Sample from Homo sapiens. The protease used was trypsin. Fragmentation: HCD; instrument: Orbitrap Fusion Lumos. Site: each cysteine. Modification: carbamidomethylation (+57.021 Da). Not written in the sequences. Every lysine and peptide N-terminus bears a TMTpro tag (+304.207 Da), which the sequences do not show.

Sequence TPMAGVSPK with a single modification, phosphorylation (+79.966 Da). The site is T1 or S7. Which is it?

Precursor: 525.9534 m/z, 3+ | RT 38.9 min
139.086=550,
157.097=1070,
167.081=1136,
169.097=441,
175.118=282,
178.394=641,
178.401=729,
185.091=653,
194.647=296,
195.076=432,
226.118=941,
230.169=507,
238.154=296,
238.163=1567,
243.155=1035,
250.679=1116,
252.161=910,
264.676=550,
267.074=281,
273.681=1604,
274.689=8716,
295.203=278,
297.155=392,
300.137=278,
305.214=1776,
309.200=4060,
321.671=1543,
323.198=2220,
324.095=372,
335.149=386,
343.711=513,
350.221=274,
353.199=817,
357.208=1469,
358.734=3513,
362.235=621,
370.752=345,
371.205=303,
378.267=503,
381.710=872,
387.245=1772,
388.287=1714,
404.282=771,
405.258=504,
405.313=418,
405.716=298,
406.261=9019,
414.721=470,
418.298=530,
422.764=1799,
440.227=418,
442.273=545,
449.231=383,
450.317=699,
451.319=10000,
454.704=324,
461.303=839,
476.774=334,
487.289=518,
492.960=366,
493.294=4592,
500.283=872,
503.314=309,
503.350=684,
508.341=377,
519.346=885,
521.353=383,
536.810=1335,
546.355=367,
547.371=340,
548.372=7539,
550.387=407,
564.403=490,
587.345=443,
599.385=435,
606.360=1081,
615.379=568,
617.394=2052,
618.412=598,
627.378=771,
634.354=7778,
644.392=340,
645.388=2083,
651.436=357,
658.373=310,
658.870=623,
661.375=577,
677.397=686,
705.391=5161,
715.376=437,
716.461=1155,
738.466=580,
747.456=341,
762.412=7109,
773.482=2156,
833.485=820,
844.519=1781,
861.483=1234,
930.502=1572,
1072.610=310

site: S7 | peptide: TPMAGVS(ph)PK. On the basis of b1 at 406.261, b3 at 634.354 and b5 at 762.412, the site that fits is S7, not T1.

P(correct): 0.99
Annotation: internal GV 157.097, internal VS(ph) 267.074, y2++ 274.689, internal PMA 300.137, tag ion 305.214, y3-H3PO4++ 309.200, internal GVS(ph) 324.095, y4-H3PO4++ 358.734, a1 378.267, y5-H3PO4++ 387.245, b1 406.261, y6-H3PO4++ 422.764, y1 451.319, precursor-H3PO4+++ 493.294, b2 503.314, y8-H3PO4++ 536.810, y2 548.372, a3 606.360, y3-H3PO4 617.394, b3 634.354, a4 677.397, b4 705.391, y3 715.376, y4-H3PO4 716.461, b5 762.412, y5-H3PO4 773.482, a6 833.485, y6-H3PO4 844.519, b6 861.483, b7-H3PO4 930.502, y8-H3PO4 1072.610